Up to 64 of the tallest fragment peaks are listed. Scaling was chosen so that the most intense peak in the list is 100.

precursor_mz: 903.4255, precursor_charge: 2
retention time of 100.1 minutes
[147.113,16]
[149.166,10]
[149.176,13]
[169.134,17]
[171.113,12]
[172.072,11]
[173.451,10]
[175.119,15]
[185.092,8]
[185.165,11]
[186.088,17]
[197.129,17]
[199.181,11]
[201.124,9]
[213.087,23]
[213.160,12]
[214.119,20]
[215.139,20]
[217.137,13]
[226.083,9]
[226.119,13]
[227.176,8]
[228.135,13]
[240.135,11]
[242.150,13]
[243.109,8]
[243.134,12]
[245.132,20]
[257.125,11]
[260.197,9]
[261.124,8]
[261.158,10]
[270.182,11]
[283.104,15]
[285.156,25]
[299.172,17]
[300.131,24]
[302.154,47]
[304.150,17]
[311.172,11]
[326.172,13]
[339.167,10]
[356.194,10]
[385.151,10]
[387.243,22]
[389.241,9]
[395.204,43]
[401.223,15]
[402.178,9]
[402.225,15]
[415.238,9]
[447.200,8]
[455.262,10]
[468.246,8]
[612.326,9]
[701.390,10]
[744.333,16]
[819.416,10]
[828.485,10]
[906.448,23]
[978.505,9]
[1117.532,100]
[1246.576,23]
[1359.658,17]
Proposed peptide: GNQFLEPYIAYDYGR
Reliability: 99%
PTMs: none
Chemical formula: C84H116N20O25
Explained intensity: 27%
Bond coverage: 8 of 14
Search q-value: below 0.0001
Protein: Hemolysin secretion/activation protein, ShlB/FhaC/HecB family (HMPREF0397_0099, D5RA64)
Location: 309-323
Protein's organism: Fusobacterium nucleatum
Residues whose order the peaks leave open: G1-N2, P7-I9, A10-D12, Y13-G14
Matched peaks:
[147.113,16] [n/a]
[149.166,10] [n/a]
[149.176,13] [n/a]
[169.134,17] [n/a]
[171.113,12] [n/a]
[172.072,11] [b_2]
[173.451,10] [n/a]
[175.119,15] [y_1]
[185.092,8] [n/a]
[185.165,11] [n/a]
[186.088,17] [n/a]
[197.129,17] [n/a]
[199.181,11] [n/a]
[201.124,9] [n/a]
[213.087,23] [n/a]
[213.160,12] [n/a]
[214.119,20] [n/a]
[215.139,20] [n/a]
[217.137,13] [n/a]
[226.083,9] [n/a]
[226.119,13] [n/a]
[227.176,8] [n/a]
[228.135,13] [n/a]
[240.135,11] [n/a]
[242.150,13] [n/a]
[243.109,8] [n/a]
[243.134,12] [n/a]
[245.132,20] [n/a]
[257.125,11] [n/a]
[260.197,9] [n/a]
[261.124,8] [n/a]
[261.158,10] [n/a]
[270.182,11] [n/a]
[283.104,15] [b_3-NH3]
[285.156,25] [n/a]
[299.172,17] [n/a]
[300.131,24] [b_3]
[302.154,47] [n/a]
[304.150,17] [n/a]
[311.172,11] [n/a]
[326.172,13] [n/a]
[339.167,10] [n/a]
[356.194,10] [n/a]
[385.151,10] [n/a]
[387.243,22] [n/a]
[389.241,9] [n/a]
[395.204,43] [y_3]
[401.223,15] [n/a]
[402.178,9] [n/a]
[402.225,15] [n/a]
[415.238,9] [n/a]
[447.200,8] [b_4]
[455.262,10] [n/a]
[468.246,8] [n/a]
[612.326,9] [n/a]
[701.390,10] [n/a]
[744.333,16] [y_6]
[819.416,10] [n/a]
[828.485,10] [n/a]
[906.448,23] [n/a]
[978.505,9] [n/a]
[1117.532,100] [y_9]
[1246.576,23] [y_10]
[1359.658,17] [y_11]

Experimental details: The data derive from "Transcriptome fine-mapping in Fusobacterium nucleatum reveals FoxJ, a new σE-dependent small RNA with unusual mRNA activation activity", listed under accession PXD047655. Species of origin: Fusobacterium nucleatum subsp. nucleatum ATCC 23726. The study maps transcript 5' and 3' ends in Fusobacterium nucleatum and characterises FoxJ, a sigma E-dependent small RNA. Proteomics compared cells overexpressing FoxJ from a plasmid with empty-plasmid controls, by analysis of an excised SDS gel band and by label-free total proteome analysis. Conditions of this sample: strain: ATCC 23726; material: cells; genome: NZ_CP028109.1. The enzyme used for digestion was trypsin. Note that the data were acquired on Orbitrap Fusion with HCD fragmentation.